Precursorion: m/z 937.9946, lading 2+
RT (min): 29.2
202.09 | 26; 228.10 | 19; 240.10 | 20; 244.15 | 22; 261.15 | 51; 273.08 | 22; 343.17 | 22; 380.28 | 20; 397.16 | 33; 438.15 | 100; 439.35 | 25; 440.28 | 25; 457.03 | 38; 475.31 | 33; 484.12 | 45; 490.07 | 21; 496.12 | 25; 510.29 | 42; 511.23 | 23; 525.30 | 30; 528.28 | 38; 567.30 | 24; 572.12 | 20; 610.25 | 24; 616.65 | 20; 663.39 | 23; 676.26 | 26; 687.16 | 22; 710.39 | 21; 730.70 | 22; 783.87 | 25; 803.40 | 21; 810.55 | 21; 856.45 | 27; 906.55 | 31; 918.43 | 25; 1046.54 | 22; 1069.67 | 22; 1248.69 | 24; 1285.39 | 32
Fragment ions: [(261.15, "y2"), (475.31, "y4"), (918.43, "y8"), (1046.54, "y9"), (1248.69, "y11"), (343.17, "b3"), (528.28, "b5"), (244.15, "y2-NH3"), (397.16, "b4-NH3"), (510.29, "b5-H2O"), (610.25, "b6-NH3"), (710.39, "b7-H2O"), (202.09, "a2")]
Possible identities:
- QTIANVTTKQESVVDNK | 90%
PTMs: none
Precursor mass error: +0.1 ppm
Share of listed intensity explained: 34%
Cleavages seen: 7 of 16
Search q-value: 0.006
Source protein: Small ribosomal subunit protein uS3c (rps3, A0A218N8I0)
Protein positions: 417-433
Neutral mass: 1873.975 Da

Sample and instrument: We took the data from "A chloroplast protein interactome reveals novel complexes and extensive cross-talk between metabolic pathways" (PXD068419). Sample source (organism): Chlamydomonas reinhardtii. Sample conditions: material: cells; genotype: expressing Venus-3xFLAG-tagged chloroplast protein; treatment: anti-FLAG affinity purification; medium: TP medium, air bubbling, 150 umol photons m-2 s-1 light; extract: FLAG pull-down eluate, in-gel tryptic digest. Digest: trypsin. Instrument | Orbitrap Fusion Lumos. Fragments were measured at unit resolution, so match them within 0.5 m/z.